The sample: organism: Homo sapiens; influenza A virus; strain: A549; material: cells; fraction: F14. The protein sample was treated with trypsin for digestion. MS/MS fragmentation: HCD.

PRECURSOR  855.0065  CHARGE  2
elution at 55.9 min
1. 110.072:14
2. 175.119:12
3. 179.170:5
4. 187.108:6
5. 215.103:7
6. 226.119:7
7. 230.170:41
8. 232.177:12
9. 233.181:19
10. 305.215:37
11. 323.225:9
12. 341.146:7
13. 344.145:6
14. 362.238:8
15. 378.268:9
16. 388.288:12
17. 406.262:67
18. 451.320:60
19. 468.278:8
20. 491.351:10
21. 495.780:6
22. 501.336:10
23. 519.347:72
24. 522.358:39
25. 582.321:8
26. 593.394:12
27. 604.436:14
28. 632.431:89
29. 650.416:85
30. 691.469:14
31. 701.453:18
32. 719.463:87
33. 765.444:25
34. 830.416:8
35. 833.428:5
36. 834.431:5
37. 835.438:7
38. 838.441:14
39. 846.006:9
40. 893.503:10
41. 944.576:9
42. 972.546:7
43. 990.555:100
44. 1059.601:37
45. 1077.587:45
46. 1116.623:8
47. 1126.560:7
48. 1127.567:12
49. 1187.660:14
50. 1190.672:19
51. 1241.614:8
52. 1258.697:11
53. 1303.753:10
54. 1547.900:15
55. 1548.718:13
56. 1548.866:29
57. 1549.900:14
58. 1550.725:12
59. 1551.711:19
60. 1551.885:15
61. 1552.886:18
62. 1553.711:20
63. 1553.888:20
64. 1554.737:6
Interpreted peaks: 226.12 is internal-PQ | 305.22 is tag ion | 341.15 is internal-PQD | 378.27 is a1 | 406.26 is b1 | 451.32 is y1 | 491.35 is a2 | 495.78 is y7++ | 501.34 is b2-H2O | 519.35 is b2 | 522.36 is y2 | 593.39 is y3 | 604.44 is a3 | 632.43 is b3 | 650.42 is y4 | 691.47 is a4 | 701.45 is b4-H2O | 719.46 is b4 | 765.44 is y5 | 846.01 is precursor-H2O++ | 893.50 is y6 | 944.58 is b6 | 972.55 is y7-H2O | 990.56 is y7 | 1059.60 is b7 | 1077.59 is y8 | 1116.62 is b8 | 1187.66 is b9 | 1190.67 is y9 | 1258.70 is b10 | 1303.75 is y10
Candidates:
1) (tmtpro)-TLLSPQDGAAK(tmtpro) (99%)
Modifications: a TMTpro tag on the N-terminus and a TMTpro tag on K11; Error: -1.9 ppm; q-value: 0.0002; Taxon: Homo sapiens; Precursor neutral mass: 1707.998 Da; Order not fixed by the main ion series: none